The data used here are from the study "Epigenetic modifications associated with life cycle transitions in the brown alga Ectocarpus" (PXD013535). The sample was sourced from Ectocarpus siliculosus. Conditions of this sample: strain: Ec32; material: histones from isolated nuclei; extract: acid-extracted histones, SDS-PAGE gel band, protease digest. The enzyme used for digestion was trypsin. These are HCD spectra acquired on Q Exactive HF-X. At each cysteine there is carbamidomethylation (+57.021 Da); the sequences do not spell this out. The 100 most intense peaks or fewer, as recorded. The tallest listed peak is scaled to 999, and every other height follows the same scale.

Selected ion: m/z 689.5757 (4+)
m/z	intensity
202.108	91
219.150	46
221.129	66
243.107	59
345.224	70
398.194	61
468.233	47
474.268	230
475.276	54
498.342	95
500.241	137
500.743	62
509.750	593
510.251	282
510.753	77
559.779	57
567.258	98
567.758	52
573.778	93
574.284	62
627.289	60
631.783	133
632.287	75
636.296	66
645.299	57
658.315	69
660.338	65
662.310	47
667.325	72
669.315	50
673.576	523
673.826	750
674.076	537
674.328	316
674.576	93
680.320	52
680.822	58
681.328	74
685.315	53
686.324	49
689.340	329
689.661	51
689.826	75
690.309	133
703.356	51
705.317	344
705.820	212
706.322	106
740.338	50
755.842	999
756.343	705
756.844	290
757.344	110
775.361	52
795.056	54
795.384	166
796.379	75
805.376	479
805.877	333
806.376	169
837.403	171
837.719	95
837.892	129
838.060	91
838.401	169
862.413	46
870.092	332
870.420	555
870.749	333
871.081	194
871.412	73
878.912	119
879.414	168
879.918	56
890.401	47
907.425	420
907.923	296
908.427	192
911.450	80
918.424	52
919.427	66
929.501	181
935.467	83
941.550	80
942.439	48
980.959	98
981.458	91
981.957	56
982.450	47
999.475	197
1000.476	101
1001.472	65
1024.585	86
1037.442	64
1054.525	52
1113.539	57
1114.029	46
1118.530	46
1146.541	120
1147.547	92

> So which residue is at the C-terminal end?
Arginine, symbol R.

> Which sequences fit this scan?
M[Oxidation]PERPPAFGFVTFEDSRDADEAVR
Certainty: very strong

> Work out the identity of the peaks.
345.224: y3 +AVR; 474.268: y4 +E; 660.338: y6 +AD; 775.361: y7 +D; 509.750: y9 2+ +SR; 567.258: y10 2+ +D; 631.783: y11 2+ +E; 705.317: y12 2+ +F; 755.842: y13 2+ +T; 805.376: y14 2+ +V; 878.912: y15 2+ +F; 907.425: y16 2+ +G; 980.959: y17 2+ +F; 1113.539: y20 2+ +PPA; 837.719: y22 3+ +ER; 870.092: y23 3+ +P; 627.289: b5; 795.384: b7 +PA; 398.194: b7 2+; 942.439: b8 +F; 999.475: b9 +G; 500.241: b9 2+; 1146.541: b10 +F; 573.778: b10 2+; 673.826: b12 2+ +VT; 673.576: parent-CH4SO 4+; 685.315: parent-NH3 4+; 475.276: y4 13C; 500.743: b9 2+ 13C; 510.251: y9 2+ 13C; 510.753: y9 2+ 13C2; 567.758: y10 2+ 13C; 574.284: b10 2+ 13C; 632.287: y11 2+ 13C; 674.328: b12 2+ 13C; 705.820: y12 2+ 13C; 706.322: y12 2+ 13C2; 756.343: y13 2+ 13C; 756.844: y13 2+ 13C2; 757.344: y13 2+ 13C3; 805.877: y14 2+ 13C; 806.376: y14 2+ 13C2; 838.060: y22 3+ 13C; 838.401: y22 3+ 13C2; 870.420: y23 3+ 13C; 870.749: y23 3+ 13C2; 871.081: y23 3+ 13C3; 879.414: y15 2+ 13C; 879.918: y15 2+ 13C2; 907.923: y16 2+ 13C; 908.427: y16 2+ 13C2; 981.458: y17 2+ 13C; 981.957: y17 2+ 13C2; 982.450: y17 2+ 13C3; 1000.476: b9 13C; 1001.472: b9 13C2; 1147.547: b10 13C

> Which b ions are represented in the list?
b5, b7, b8, b9, b10 and b12.

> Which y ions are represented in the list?
y3, y4, y6, y7, y9, y10, y11, y12, y13, y14, y15, y16, y17, y20, y22 and y23.